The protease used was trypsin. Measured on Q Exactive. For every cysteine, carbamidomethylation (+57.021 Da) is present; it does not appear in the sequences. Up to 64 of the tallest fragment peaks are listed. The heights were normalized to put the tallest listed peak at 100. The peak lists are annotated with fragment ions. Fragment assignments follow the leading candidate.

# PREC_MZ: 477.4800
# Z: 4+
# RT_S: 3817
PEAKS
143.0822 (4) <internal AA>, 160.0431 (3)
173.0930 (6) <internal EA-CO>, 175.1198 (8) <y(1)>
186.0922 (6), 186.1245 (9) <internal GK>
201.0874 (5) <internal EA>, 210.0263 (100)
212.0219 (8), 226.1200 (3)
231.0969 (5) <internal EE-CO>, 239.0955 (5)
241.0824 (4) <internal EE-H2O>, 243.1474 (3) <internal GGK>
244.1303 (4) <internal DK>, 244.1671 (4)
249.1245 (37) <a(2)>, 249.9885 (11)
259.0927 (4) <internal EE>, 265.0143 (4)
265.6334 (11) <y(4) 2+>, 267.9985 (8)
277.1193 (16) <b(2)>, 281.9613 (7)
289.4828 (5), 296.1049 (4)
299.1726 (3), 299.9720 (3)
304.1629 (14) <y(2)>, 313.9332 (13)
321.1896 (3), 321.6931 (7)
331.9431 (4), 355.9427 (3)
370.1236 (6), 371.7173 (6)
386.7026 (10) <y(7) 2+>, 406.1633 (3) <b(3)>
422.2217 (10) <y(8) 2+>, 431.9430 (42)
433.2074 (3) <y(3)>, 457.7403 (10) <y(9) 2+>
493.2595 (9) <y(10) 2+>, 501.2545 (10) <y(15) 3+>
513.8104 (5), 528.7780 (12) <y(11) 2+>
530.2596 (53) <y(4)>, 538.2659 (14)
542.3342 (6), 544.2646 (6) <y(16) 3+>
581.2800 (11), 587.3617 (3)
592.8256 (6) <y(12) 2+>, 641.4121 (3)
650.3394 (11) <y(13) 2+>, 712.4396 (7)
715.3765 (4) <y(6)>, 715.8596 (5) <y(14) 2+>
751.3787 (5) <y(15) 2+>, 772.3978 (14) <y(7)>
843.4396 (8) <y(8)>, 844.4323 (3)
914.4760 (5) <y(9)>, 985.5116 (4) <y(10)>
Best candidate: FEEAMDKAAAAGGKPEER - 0.99
Modifications: none
Mass error: +1.0 ppm
Matched intensity: 51%
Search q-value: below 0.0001
Observed mass: 1905.891 Da